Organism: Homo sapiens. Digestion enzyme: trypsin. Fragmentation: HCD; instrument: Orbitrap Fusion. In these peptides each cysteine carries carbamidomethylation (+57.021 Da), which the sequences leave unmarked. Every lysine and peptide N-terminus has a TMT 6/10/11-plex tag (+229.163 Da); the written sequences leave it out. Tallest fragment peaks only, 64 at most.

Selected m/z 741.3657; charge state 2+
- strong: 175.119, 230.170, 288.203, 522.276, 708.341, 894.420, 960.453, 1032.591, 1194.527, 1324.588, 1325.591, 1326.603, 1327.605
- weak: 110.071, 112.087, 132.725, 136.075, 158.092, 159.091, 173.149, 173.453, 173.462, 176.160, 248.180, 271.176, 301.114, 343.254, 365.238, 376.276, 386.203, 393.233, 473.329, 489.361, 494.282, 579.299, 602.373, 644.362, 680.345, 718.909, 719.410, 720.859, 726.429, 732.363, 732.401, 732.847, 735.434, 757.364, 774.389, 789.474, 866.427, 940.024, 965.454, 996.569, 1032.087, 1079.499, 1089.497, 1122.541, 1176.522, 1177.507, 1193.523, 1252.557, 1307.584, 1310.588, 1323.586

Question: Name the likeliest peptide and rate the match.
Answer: YEGEWANDLR [almost certain]

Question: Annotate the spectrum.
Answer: y2 = 288.203 | b8 = 1194.527 | cleaved tag = 230.170 | b4 = 708.341 | y1 = 175.119 | b5 = 894.420 | b2 = 522.276 | y8 = 960.453 | b6 = 965.454 | y9 = 1089.497 | y6 = 774.389 | b1 = 393.233 | b7 = 1079.499 | precursor-NH3²⁺ = 732.847 | y2-NH3 = 271.176 | a1 = 365.238 | a4 = 680.345 | W immonium = 159.091 | precursor-H2O²⁺ = 732.363 | b8-NH3 = 1177.507 | a5 = 866.427 | y1-NH3 = 158.092 | b3 = 579.299 | y6-NH3 = 757.364 | a2 = 494.282 | b8-H2O = 1176.522 | Y immonium = 136.075 | R-NH3 immonium = 112.087 | y3-NH3 = 386.203 | internal-AND = 301.114